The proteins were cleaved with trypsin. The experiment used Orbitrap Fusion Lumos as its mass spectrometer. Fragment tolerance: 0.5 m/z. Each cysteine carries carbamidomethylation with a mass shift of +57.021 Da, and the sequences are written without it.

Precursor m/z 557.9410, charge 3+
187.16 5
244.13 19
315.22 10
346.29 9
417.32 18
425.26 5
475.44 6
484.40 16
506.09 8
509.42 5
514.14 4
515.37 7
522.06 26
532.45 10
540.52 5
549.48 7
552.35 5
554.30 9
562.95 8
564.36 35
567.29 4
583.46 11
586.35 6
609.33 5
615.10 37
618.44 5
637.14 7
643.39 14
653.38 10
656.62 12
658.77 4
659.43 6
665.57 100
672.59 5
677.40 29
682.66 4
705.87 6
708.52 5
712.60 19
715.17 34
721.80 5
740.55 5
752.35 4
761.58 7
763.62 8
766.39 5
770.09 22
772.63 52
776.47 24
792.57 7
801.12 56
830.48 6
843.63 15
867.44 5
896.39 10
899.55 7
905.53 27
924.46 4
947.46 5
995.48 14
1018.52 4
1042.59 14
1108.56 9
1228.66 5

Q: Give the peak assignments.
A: 346.29 = y3, 417.32 = y4, 564.36 = y5, 677.40 = y6, 776.47 = y7, 905.53 = y8, 1042.59 = y9, 522.06 = y9^2+, 586.35 = y10^2+, 1228.66 = y11, 615.10 = y11^2+, 665.57 = y12^2+, 715.17 = y13^2+, 772.63 = y14^2+, 801.12 = y15^2+, 244.13 = b3, 896.39 = b9, 995.48 = b10, 1108.56 = b11, 659.43 = y6-18, 705.87 = y13-18^2+, 315.22 = a4

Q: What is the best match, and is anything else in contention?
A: AGDVTGEHEVLFAGNR [almost certain]

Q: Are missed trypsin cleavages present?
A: Zero.